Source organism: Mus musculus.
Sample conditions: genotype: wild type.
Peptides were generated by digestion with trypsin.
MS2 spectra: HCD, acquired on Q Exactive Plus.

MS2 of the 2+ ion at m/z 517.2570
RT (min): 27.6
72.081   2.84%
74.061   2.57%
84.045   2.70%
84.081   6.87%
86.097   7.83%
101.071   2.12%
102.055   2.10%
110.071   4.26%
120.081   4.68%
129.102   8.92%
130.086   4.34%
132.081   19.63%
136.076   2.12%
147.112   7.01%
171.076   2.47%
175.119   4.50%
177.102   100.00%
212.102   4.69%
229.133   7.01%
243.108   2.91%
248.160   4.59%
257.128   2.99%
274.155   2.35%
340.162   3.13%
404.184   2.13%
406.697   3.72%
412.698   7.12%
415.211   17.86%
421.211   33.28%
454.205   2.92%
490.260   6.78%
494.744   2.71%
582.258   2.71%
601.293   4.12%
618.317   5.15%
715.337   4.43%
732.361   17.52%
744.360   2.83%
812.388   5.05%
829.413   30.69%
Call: (+57.02)-FPNQNQTK, fairly confident, 85%
PTMs: carbamidomethylation on the N-terminus; Chemical formula: C44H68N14O15; Theoretical neutral mass: 1032.4989 Da; Precursor mass error: +0.6 ppm; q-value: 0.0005
Peak assignments: imm(T) at 74.061; imm(Q-NH3) at 84.045; imm(K-NH3) at 84.081; imm(Q) at 101.071; imm(F) at 120.081; y1-H2O+ at 129.102; y1-NH3+ at 130.086; y1+ at 147.112; a1+ at 177.102; internal-PN at 212.102; internal-NQ at 243.108; y2+ at 248.160; a2+ at 274.155; internal-PNQ at 340.162; y7-NH3++ at 406.697; y7++ at 415.211; internal-PNQN at 454.205; y4+ at 490.260; internal-PNQNQ at 582.258; y5-NH3+ at 601.293; y5+ at 618.317; y6-NH3+ at 715.337; y6+ at 732.361; y7-NH3+ at 812.388; y7+ at 829.413